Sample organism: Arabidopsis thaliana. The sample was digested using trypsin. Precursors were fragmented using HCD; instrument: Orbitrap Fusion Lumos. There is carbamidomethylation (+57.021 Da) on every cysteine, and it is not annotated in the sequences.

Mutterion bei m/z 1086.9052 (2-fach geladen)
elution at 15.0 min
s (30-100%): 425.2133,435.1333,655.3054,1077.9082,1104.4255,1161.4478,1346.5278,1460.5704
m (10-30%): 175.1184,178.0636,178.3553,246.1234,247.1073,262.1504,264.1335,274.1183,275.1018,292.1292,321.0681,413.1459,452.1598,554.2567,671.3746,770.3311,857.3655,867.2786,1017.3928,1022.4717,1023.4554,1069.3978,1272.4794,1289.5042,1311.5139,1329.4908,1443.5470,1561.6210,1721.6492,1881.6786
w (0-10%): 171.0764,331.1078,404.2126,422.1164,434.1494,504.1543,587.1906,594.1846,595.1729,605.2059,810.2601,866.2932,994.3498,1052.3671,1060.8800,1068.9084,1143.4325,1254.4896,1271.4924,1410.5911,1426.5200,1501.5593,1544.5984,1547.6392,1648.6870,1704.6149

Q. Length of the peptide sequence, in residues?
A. It contains 18 residues.

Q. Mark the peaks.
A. 175.1184 is y1, 262.1504 is y2, 264.1335 is a2, 274.1183 is b2-H2O, 275.1018 is b2-NH3, 292.1292 is b2, 321.0681 is CC internal, 422.1164 is CCT internal, 425.2133 is y3, 434.1494 is b3-H2O, 435.1333 is b3-NH3, 452.1598 is b3, 554.2567 is y4, 594.1846 is b4-H2O, 655.3054 is y5, 770.3311 is y6, 810.2601 is b6-NH3, 857.3655 is y7, 866.2932 is b7-H2O, 867.2786 is b7-NH3, 994.3498 is b8-H2O, 1017.3928 is y8, 1077.9082 is prec-H2O²⁺, 1104.4255 is y9, 1143.4325 is y10-H2O, 1161.4478 is y10, 1271.4924 is y11-H2O, 1272.4794 is y11-NH3, 1289.5042 is y11, 1329.4908 is y12-NH3, 1346.5278 is y12, 1443.5470 is y13-NH3, 1460.5704 is y13, 1544.5984 is y14-NH3, 1561.6210 is y14, 1704.6149 is y15-NH3, 1721.6492 is y15, 1881.6786 is y16

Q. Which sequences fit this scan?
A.
* QYCCTNGQGSCSDTEYSR	0.99

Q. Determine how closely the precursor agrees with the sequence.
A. theoretical_mz=1086.9044; error=+0.7 ppm.

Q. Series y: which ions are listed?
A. y1, y2, y3, y4, y5, y6, y7, y8, y9, y10, y11, y12, y13, y14, y15 and y16.

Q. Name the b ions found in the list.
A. b2 and b3.

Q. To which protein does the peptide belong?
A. Osmotin-like protein OSM34 (OSM34, P50700), residues 172 to 189; it is shared, with other genes numbering 3.